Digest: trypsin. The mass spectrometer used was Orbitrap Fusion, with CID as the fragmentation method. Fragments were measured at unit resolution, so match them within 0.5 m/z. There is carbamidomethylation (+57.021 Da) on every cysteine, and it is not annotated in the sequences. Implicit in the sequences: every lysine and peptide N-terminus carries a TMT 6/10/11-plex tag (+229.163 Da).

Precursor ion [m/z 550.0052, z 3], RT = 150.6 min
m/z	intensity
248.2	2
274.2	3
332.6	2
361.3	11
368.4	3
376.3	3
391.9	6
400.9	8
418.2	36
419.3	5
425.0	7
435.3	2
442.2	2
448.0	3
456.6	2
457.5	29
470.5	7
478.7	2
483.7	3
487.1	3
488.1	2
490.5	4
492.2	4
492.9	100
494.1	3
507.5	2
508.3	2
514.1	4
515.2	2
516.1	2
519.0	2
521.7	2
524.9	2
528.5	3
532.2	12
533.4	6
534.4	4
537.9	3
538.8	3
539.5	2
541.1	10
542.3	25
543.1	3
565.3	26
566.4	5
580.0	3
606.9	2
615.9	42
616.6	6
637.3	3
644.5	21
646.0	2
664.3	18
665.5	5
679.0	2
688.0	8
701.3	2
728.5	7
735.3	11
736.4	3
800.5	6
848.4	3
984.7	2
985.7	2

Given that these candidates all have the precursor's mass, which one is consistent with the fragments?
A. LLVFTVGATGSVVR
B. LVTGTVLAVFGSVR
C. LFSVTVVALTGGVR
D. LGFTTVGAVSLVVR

B - LVTGTVLAVFGSVR.

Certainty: 99%
Fragment annotation: {"y2": 274.2, "y3": 361.3, "y4": 418.2, "y5": 565.3, "y6": 664.3, "y7": 735.3, "y7 2+": 368.4, "y8": 848.4, "b6": 800.5, "b6 2+": 400.9, "b7 2+": 457.5, "b8": 984.7, "b8 2+": 492.9, "b9 2+": 542.3, "b10 2+": 615.9, "b12 2+": 688.0, "b11 2+ or y13-H2O 2+": 644.5, "y4 M+1": 419.3, "y5 M+1": 566.4, "y6 M+1": 665.5, "y7 M+1": 736.4}